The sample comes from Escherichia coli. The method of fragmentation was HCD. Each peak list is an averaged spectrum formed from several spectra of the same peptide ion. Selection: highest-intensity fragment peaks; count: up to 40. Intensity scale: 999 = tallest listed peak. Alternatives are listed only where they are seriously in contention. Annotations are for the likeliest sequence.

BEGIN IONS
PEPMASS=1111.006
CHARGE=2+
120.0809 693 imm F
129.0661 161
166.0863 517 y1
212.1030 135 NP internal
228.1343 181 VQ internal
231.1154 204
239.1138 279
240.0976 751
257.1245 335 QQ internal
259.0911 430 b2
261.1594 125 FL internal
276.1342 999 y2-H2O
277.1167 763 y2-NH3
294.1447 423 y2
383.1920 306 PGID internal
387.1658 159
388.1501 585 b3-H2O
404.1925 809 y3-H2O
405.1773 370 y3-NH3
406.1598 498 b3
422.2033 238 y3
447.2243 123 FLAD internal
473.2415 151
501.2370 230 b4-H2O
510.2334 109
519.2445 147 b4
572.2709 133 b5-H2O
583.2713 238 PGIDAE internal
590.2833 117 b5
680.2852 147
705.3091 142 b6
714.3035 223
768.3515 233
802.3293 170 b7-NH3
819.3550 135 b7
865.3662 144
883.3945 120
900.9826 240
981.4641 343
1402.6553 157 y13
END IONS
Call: EEFLADNPGIDAENANVQQF (strong)
Elemental formula: C96H141N25O36
Explained intensity: 73%
Residues whose order the peaks leave open: P8-V17